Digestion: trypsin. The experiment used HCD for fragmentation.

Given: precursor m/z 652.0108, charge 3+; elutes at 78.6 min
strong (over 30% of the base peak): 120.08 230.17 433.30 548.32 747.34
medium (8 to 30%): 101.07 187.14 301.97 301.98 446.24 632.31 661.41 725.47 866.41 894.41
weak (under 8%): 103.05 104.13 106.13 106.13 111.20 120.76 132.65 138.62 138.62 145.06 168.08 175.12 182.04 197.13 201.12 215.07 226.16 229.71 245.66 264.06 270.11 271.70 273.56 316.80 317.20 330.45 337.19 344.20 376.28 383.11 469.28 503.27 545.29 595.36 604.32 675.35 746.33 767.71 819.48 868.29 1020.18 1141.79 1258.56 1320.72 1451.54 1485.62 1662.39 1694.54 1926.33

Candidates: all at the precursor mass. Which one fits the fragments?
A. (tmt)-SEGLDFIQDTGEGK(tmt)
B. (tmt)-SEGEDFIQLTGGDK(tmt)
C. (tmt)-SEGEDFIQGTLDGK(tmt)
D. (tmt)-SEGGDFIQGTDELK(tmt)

C ((tmt)-SEGEDFIQGTLDGK(tmt)). Matched b and y ions stand at 5 for A, 9 for B, 11 for C and 4 for D.

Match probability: 0.99
Fragment assignments: 747.34 is b5; 120.08 is immonium F; 230.17 is whole tag; 433.30 is y2; 548.32 is y3; 894.41 is b6; 866.41 is a6; 446.24 is b2; 632.31 is b4; 101.07 is immonium Q; 661.41 is y4; 317.20 is b1; 376.28 is y1; 819.48 is y6; 503.27 is b3; 604.32 is a4